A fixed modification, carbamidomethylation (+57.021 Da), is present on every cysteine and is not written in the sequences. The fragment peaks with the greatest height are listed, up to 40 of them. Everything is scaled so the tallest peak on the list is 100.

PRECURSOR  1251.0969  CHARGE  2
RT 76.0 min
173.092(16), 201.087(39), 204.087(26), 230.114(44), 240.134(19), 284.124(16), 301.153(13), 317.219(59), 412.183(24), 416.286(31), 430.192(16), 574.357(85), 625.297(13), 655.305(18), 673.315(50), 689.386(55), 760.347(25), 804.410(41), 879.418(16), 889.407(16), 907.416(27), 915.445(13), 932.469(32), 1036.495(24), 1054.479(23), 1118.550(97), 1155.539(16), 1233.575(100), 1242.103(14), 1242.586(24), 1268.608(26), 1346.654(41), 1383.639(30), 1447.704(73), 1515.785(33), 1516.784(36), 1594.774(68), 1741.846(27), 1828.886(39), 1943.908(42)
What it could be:
1) AETQKDSFFTIDWQDDGTVGIK, probability 99%
Mods: none | Mass error: +1.4 ppm | Explained intensity: 90% | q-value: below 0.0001 | Measured neutral mass: 2500.179 Da | Stretches of unproven order: A1-E2, T3-Q4, G17-T18, G20-K22
Annotation:
1233.58  y11
1118.55  y10
574.36  y6
1447.70  y13
1594.77  y14
317.22  y3
689.39  y7
673.32  b6
230.11  int(TQ)
1943.91  y17
1346.65  y12
804.41  y8
201.09  b2
1828.89  y16
932.47  y9
416.29  y4
1383.64  b12
907.42  b8
1741.85  y15
1268.61  b11
760.35  b7
1036.50  y18++
1242.59  precursor-NH3++
412.18  b4-H2O
1054.48  b9
655.31  b6-H2O
173.09  a2
889.41  b8-H2O
1155.54  b10
430.19  b4
284.12  b3-H2O
879.42  a8
1242.10  precursor-H2O++
915.45  y9-NH3

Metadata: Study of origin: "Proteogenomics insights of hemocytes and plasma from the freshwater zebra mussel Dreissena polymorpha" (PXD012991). The sample was taken from Dreissena polymorpha. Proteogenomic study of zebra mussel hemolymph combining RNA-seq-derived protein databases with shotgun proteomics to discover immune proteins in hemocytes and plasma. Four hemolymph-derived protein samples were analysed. Digested with trypsin. The instrument was Q Exactive.